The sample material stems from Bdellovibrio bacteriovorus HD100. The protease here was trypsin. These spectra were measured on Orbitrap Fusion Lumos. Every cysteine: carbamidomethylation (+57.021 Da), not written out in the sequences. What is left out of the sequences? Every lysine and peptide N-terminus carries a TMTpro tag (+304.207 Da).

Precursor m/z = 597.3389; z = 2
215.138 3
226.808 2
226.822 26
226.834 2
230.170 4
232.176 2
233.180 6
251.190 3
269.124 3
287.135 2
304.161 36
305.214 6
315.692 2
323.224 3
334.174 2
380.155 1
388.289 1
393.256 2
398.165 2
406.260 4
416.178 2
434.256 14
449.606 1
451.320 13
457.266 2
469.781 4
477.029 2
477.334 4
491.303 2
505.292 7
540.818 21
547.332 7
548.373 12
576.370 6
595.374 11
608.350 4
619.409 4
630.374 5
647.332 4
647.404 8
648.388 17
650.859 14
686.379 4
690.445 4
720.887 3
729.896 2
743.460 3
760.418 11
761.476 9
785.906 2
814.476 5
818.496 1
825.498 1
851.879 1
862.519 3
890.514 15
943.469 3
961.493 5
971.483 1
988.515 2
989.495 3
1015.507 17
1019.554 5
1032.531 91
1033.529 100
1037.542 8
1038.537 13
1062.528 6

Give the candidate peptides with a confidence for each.
EITLEER - near certain

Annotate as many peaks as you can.
304.161: y2
648.388: b3
890.514: b5
434.256: b1
760.418: y6
761.476: b4
305.214: intact tag
630.374: b3-18
1019.554: b6
647.332: y5
406.260: a1
862.519: a5
743.460: b4-18
287.135: y2-17
416.178: y3-17
457.266: internal-ITLE